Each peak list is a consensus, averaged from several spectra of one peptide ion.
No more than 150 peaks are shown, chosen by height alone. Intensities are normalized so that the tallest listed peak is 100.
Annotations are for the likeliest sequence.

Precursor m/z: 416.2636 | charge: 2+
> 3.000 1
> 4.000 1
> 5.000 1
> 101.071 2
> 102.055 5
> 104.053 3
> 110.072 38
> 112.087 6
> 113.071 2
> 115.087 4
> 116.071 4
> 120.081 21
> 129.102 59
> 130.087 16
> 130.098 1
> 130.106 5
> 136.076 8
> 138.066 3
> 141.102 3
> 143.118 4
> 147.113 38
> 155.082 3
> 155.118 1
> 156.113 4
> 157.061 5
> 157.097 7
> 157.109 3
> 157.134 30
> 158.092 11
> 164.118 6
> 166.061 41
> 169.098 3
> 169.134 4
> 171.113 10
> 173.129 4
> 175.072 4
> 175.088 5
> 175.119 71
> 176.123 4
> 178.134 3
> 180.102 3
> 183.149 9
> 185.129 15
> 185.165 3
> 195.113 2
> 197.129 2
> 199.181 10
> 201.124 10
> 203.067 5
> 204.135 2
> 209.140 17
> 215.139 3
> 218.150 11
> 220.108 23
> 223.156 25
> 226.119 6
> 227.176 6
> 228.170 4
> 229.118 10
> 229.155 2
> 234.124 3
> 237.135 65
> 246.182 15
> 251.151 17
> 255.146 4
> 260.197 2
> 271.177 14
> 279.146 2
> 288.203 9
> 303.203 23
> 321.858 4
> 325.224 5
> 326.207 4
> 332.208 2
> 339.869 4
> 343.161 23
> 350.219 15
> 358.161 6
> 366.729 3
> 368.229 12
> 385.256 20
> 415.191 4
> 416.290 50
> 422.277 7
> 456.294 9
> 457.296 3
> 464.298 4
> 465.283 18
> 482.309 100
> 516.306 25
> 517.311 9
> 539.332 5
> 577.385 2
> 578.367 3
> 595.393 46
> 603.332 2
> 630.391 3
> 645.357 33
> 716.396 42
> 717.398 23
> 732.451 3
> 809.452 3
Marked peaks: y1 +R 175.119, y2 +L 288.203, y3 +P 385.256, y4 +P 482.309, y5 +L 595.393, y6 +H 732.451, y6(2+) 366.729, b2 +VH 237.135, b3 +L 350.219, y1-H2O 157.109, y1-NH3 158.092, y2-NH3 271.177, y3-NH3 368.229, y4-H2O 464.298, y4-NH3 465.283, y5-NH3 578.367, b3-H2O 332.208, a2 209.140, imm(H) 110.072, imm(R-NH3) 112.087, y1+i 176.123
Suggested sequence: VHLPPLR
ID confidence: 99%
Modifications: none; Theoretical neutral mass: 830.5127 Da; Backbone bonds with an ion: 6 of 6; Organism: Escherichia coli; Order taken from the database: none

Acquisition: Organism(s): Escherichia coli. Fragmentation was carried out by HCD.